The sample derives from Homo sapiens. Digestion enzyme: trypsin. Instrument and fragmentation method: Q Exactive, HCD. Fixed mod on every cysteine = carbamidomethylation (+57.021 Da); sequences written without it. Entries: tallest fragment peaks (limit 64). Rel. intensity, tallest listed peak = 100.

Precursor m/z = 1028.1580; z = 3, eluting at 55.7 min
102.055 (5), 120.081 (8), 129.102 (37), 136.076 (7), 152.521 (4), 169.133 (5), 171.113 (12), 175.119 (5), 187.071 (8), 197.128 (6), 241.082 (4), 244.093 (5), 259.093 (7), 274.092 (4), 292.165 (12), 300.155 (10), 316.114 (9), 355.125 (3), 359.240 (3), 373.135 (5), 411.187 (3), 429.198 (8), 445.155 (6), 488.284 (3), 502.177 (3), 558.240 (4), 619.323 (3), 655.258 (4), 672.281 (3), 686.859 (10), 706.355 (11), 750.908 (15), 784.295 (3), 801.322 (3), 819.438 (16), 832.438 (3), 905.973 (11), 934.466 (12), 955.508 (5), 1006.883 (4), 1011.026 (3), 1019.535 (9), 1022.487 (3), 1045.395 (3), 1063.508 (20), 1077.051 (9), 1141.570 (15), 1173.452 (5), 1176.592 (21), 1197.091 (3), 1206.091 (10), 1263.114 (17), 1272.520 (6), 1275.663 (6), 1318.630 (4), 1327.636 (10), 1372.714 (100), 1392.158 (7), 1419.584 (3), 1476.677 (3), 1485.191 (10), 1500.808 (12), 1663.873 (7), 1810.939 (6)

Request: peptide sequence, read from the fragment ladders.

The precursor ion at m/z 1028.1580 carries charge 3+, so its neutral mass is 3081.452 Da.

y ions in order from the C-terminus, measured from water plus a proton (19.018):
y1 175.119: +156.101 = R
y3 359.240: +184.121 = perhaps A + L/I (order unknown)
y4 488.284: +129.044 = E
y5 619.323: +131.039 = M
y6 706.355: +87.032 = S
y7 819.438: +113.083 = L/I
y8 934.466: +115.028 = D
y9 1063.508: +129.042 = E
y10 1176.592: +113.084 = L/I
y11 1275.663: +99.071 = V
y12 1372.714: +97.051 = P
y13 1500.808: +128.094 = K
y14 1663.873: +163.065 = Y
y15 1810.939: +147.066 = F
Delta (MH+ - last y): 1271.52 = an unassigned stretch

The b ions, taken from the N-terminus, build up from a proton (1.007):
b2 171.113: +170.106 = perhaps A + V, or G + L/I (order unknown)
b3 300.155: +129.042 = E
b4 429.198: +129.043 = E
b5 558.240: +129.042 = E
b6 672.281: +114.041 = N
b7 801.322: +129.041 = E
b9 1045.395: +244.073 = perhaps D + E, or M(+15.99) + P (order unknown)
b10 1173.452: +128.057 = Q
b11 1272.520: +99.068 = V
b12 1419.584: +147.064 = F

Reading, N- to C-terminus: {170.106}EEENE{244.073}QVFYKPVLEDLSME{184.121}R (unresolved stretches are given as masses). I and L are not distinguished.

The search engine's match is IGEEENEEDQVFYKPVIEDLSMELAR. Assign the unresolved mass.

The gap of 170.106 is IG, calculated 170.106.
The gap of 244.073 is ED, calculated 244.070.
The gap of 184.121 is LA, calculated 184.121.
Calculated mass 3081.449 Da; observed 3081.452 Da.

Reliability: firm, 99%
Matched peaks: 1372.71 [y12], 1176.59 [y10], 1063.51 [y9], 1263.11 [y21^2+], 819.44 [y7], 750.91 [y13^2+], 1141.57 [y19^2+], 292.17 [int YK], 171.11 [b2], 934.47 [y8], 1500.81 [y13], 706.36 [y6], 905.97 [y15^2+], 1206.09 [y20^2+], 300.16 [b3], 686.86 [y12^2+], 1485.19 [y25^2+], 1327.64 [y22^2+], 316.11 [int GEE], 1077.05 [y18^2+], 1019.54 [y17^2+], 187.07 [int GE], 120.08 [immonium F], 429.20 [b4], 1392.16 [y23^2+], 259.09 [int EE], 1663.87 [y14], 136.08 [immonium Y], 1275.66 [y11], 1272.52 [b11], 1810.94 [y15], 445.16 [int GEEE], 197.13 [int PV], 102.06 [immonium E], 169.13 [int PV-CO], 955.51 [y16^2+], 175.12 [y1], 1173.45 [b10], 244.09 [int EN], 373.14 [int EEN], 558.24 [b5], 655.26 [b6-NH3], 1318.63 [y22-H2O^2+], 241.08 [int EE-H2O], 488.28 [y4], 1022.49 [prec-NH3^3+], 784.30 [b7-NH3], 355.13 [int EEN-H2O], 1011.03 [y17-NH3^2+], 1045.40 [b9], 619.32 [y5], 832.44 [y14^2+], 1476.68 [y25-NH3^2+], 359.24 [y3], 1197.09 [y20-H2O^2+], 1419.58 [b12], 672.28 [b6], 411.19 [b4-H2O], 801.32 [b7], 502.18 [int EEEN]